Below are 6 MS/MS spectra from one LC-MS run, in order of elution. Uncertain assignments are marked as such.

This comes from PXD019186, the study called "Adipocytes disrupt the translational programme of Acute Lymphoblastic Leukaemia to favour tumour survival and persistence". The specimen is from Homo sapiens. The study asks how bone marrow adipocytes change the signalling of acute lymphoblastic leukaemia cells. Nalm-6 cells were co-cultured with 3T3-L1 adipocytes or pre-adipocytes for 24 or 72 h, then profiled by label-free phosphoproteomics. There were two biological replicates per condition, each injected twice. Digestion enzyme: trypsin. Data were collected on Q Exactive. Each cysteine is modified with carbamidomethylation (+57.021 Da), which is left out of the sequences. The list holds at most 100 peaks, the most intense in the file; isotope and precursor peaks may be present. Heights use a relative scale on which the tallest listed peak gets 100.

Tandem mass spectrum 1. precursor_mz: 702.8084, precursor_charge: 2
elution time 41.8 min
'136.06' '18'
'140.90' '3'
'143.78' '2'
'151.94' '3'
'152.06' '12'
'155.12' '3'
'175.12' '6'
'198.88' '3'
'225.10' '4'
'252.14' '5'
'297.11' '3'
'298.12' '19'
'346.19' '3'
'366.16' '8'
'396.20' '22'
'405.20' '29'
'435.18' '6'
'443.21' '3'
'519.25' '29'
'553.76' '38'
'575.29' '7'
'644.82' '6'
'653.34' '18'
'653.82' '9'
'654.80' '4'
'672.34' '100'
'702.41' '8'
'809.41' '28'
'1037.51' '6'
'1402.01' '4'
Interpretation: ISS[Phospho]PMHPSAGGQR
Certainty: confident, 98%
Matched peaks: 175.12 y(1)+, 575.29 y(6)+, 672.34 y(7)+, 809.41 y(8)+, 405.20 y(8)++, 519.25 y(10)++, 396.20 y(8)-H2O++, 553.76 y(11)-H3PO4++, 653.82 precursor-H3PO4++, 366.16 internal PMH

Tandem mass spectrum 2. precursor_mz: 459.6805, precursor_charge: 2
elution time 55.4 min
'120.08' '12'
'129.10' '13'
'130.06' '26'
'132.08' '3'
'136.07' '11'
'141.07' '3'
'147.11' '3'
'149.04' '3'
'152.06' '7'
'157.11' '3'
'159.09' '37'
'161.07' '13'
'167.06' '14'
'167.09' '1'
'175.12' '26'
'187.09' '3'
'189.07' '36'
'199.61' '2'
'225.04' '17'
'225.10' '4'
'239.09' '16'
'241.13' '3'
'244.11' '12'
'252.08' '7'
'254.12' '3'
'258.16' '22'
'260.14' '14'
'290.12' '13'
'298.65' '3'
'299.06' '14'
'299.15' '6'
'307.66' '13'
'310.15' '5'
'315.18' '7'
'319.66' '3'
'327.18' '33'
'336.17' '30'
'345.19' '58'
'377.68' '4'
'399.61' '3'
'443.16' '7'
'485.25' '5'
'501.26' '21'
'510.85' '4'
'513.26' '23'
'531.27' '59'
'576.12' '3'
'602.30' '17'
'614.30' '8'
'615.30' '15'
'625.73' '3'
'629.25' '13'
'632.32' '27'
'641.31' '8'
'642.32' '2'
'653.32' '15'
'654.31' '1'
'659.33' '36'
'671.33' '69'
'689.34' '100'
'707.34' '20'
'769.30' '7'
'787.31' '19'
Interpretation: MGTWST[Phospho]R
Certainty: fairly confident, 95%
Close rivals: MGTWS[Phospho]TR (doubtful, 5%)
Matched peaks under the best match: 175.12 y(1)+, 443.16 y(3)+, 629.25 y(4)+, 787.31 y(6)+, 189.07 b(2)+, 290.12 b(3)+, 157.11 y(1)-H2O+, 258.16 y(2)-H3PO4+, 345.19 y(3)-H3PO4+, 531.27 y(4)-H3PO4+, 632.32 y(5)-H3PO4+, 689.34 y(6)-H3PO4+, 769.30 y(6)-H2O+, 161.07 a(2)+

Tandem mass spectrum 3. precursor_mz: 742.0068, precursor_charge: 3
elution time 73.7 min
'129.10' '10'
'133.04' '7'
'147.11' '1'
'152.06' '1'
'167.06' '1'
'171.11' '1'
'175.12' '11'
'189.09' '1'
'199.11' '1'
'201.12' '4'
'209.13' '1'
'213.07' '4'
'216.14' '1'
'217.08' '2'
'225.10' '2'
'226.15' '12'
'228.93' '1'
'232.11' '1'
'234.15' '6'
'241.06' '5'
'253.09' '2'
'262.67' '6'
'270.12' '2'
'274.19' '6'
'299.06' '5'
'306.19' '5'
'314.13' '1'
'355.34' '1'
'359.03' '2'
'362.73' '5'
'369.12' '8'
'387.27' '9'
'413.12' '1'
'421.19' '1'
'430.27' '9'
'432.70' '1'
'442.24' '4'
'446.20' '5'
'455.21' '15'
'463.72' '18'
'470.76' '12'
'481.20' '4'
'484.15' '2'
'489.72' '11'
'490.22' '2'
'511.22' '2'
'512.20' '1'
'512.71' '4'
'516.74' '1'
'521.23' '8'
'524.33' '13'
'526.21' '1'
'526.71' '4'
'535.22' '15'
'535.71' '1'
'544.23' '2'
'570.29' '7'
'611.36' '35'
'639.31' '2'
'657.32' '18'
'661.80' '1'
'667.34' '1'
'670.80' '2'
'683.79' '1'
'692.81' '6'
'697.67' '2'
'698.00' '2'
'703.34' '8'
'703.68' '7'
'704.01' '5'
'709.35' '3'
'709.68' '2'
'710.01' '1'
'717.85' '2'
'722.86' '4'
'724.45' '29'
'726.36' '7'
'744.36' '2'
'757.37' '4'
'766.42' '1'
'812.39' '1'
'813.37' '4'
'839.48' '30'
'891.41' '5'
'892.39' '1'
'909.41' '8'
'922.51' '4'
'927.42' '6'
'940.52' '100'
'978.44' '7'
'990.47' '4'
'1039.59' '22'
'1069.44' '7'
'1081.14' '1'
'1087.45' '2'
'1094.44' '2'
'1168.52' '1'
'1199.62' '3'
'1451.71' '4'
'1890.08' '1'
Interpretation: KPTDGASSS[Phospho]NCVTDISHLVR
Certainty: leaning, 80%
Close rivals: KPTDGASS[Phospho]SNCVTDISHLVR (doubtful, 15%)
Matched peaks under the best match: 175.12 y(1)+, 274.19 y(2)+, 387.27 y(3)+, 524.33 y(4)+, 262.67 y(4)++, 611.36 y(5)+, 306.19 y(5)++, 724.45 y(6)+, 362.73 y(6)++, 839.48 y(7)+, 940.52 y(8)+, 470.76 y(8)++, 1039.59 y(9)+, 1199.62 y(10)+, 226.15 b(2)+, 442.24 b(4)+, 570.29 b(6)+, 657.32 b(7)+, 744.36 b(8)+, 922.51 y(8)-H2O+, 209.13 b(2)-NH3+, 639.31 b(7)-H2O+, 813.37 b(9)-H3PO4+, 927.42 b(10)-H3PO4+, 1087.45 b(11)-H3PO4+, 544.23 b(11)-H3PO4++, 709.35 precursor-H3PO4+++, 171.11 internal PT-CO, 189.09 internal TD-CO, 199.11 internal PT, 201.12 internal VT, 217.08 internal TD, 225.10 internal SH, 314.13 internal PTD, 133.04 immonium C(cam), 709.68 precursor-H3PO4+++ iso1

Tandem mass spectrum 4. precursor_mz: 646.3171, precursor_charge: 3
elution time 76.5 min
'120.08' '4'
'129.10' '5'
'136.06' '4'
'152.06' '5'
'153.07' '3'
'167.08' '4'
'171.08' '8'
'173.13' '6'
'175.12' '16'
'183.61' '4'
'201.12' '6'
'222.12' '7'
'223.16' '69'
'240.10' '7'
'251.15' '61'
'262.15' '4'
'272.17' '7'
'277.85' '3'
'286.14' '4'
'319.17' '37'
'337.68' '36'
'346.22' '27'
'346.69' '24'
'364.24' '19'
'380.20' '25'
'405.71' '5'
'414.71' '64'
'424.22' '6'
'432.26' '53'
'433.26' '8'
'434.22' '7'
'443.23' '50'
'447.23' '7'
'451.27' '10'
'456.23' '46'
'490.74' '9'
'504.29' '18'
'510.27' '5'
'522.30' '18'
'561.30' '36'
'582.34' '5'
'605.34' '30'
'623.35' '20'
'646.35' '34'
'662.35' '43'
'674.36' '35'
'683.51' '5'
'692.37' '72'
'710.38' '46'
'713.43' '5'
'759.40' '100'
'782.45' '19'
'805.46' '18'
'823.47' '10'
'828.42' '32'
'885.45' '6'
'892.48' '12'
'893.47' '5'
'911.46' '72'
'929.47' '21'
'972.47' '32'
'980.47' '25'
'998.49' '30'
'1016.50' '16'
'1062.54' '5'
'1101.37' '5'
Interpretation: HIISATSLSTS[Phospho]PTELGSR
Certainty: confident, 98%
Matched peaks: 175.12 y(1)+, 262.15 y(2)+, 319.17 y(3)+, 432.26 y(4)+, 561.30 y(5)+, 662.35 y(6)+, 759.40 y(7)+, 380.20 y(7)++, 251.15 b(2)+, 364.24 b(3)+, 451.27 b(4)+, 522.30 b(5)+, 623.35 b(6)+, 710.38 b(7)+, 823.47 b(8)+, 828.42 y(8)-H3PO4+, 414.71 y(8)-H3PO4++, 929.47 y(9)-H3PO4+, 1016.50 y(10)-H3PO4+, 346.22 b(3)-H2O+, 504.29 b(5)-H2O+, 605.34 b(6)-H2O+, 692.37 b(7)-H2O+, 346.69 b(7)-H2O++, 805.46 b(8)-H2O+, 892.48 b(9)-H2O+, 223.16 a(2)+, 173.13 internal IS-CO, 201.12 internal IS, 433.26 y(4)+ iso1

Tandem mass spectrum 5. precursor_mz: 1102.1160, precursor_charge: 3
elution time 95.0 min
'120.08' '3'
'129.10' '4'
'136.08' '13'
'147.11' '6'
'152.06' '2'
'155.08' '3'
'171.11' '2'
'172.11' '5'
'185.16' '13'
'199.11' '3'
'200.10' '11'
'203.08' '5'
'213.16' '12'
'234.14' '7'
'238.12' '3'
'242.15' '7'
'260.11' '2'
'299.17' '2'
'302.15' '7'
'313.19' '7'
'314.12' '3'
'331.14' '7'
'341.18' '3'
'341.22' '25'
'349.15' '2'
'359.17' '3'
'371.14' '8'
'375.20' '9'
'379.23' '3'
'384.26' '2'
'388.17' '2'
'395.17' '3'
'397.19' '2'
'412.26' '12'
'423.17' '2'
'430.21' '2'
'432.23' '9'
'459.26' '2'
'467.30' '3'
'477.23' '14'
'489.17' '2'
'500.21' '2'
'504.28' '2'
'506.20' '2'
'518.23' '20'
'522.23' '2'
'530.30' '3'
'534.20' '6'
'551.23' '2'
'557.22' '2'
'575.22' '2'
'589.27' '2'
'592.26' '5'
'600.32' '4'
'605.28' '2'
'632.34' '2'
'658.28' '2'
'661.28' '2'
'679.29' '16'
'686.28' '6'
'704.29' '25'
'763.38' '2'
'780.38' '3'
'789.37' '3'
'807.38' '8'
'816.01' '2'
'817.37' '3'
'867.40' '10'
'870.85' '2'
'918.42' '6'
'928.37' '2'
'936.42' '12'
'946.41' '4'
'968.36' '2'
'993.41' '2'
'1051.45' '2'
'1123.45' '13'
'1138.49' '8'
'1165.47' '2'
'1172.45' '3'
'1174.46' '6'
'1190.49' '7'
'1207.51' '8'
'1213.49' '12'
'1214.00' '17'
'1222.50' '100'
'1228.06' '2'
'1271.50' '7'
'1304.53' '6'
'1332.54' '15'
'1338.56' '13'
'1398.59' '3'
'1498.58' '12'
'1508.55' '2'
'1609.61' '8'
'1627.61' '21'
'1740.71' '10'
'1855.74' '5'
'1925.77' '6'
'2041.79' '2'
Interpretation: VLQAMGYPTGFDADIECMS[Phospho]SDEKSDNESK
Certainty: confident, 98%
Matched peaks: 147.11 y(1)+, 234.14 y(2)+, 477.23 y(4)+, 592.26 y(5)+, 679.29 y(6)+, 807.38 y(7)+, 936.42 y(8)+, 1051.45 y(9)+, 1138.49 y(10)+, 1271.50 y(22)++, 213.16 b(2)+, 341.22 b(3)+, 412.26 b(4)+, 600.32 b(6)+, 763.38 b(7)+, 129.10 y(1)-H2O+, 661.28 y(6)-H2O+, 331.14 y(6)-H2O++, 789.37 y(7)-H2O+, 918.42 y(8)-H2O+, 1207.51 y(11)-H3PO4+, 1338.56 y(12)-H3PO4+, 1498.58 y(13)-H3PO4+, 1627.61 y(14)-H3PO4+, 1740.71 y(15)-H3PO4+, 870.85 y(15)-H3PO4++, 1855.74 y(16)-H3PO4+, 928.37 y(16)-H3PO4++, 968.36 y(16)-H2O++, 2041.79 y(18)-H3PO4+, 1123.45 y(20)-H3PO4++, 1222.50 y(22)-H3PO4++, 1332.54 y(24)-H3PO4++, 1304.53 b(23)-H2O++, 185.16 a(2)+, 384.26 a(4)+, 171.11 internal PT-CO, 172.11 internal QA-CO, 199.11 internal PT, 200.10 internal QA, 203.08 internal AM, 242.15 internal LQ, 260.11 internal AMG, 313.19 internal LQA, 388.17 internal QAMG, 423.17 internal AMGY, 518.23 internal PTGFD, 534.20 internal IECM, 589.27 internal PTGFDA, 120.08 immonium F, 136.08 immonium Y

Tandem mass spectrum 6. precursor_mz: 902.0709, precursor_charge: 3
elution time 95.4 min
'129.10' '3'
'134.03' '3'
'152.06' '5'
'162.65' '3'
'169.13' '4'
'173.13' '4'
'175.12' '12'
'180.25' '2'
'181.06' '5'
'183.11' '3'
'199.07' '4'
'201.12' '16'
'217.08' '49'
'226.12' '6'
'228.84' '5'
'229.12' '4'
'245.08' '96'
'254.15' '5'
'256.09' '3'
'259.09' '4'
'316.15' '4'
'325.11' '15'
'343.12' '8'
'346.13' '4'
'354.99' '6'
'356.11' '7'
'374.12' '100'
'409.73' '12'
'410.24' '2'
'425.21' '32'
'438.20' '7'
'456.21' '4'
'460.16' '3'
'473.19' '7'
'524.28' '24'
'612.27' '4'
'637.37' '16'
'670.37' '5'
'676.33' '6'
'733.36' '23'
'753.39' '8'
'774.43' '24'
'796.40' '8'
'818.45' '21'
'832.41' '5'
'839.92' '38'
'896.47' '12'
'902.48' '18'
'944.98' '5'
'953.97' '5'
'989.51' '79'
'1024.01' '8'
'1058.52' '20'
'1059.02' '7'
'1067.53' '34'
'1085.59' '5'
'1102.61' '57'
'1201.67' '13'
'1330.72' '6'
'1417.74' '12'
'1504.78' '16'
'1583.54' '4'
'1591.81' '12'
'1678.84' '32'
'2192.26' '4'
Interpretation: DEEVSS[Phospho]ADISSSSEVISQHLVSYR
Certainty: fairly confident, 90%
Close rivals: DEEVS[Phospho]SADISSSSEVISQHLVSYR (doubtful, 10%)
Matched peaks under the best match: 175.12 y(1)+, 425.21 y(3)+, 524.28 y(4)+, 637.37 y(5)+, 774.43 y(6)+, 989.51 y(8)+, 1102.61 y(9)+, 1201.67 y(10)+, 1330.72 y(11)+, 1417.74 y(12)+, 1504.78 y(13)+, 1591.81 y(14)+, 796.40 y(14)++, 1678.84 y(15)+, 839.92 y(15)++, 896.47 y(16)++, 953.97 y(17)++, 245.08 b(2)+, 374.12 b(3)+, 473.19 b(4)+, 944.98 y(17)-H2O++, 1024.01 y(19)-H3PO4++, 1067.53 y(20)-H3PO4++, 356.11 b(3)-H2O+, 217.08 a(2)+, 346.13 a(3)+, 173.13 internal IS-CO, 183.11 internal IS-H2O, 201.12 internal IS, 229.12 internal EV, 259.09 internal EE, 316.15 internal EVS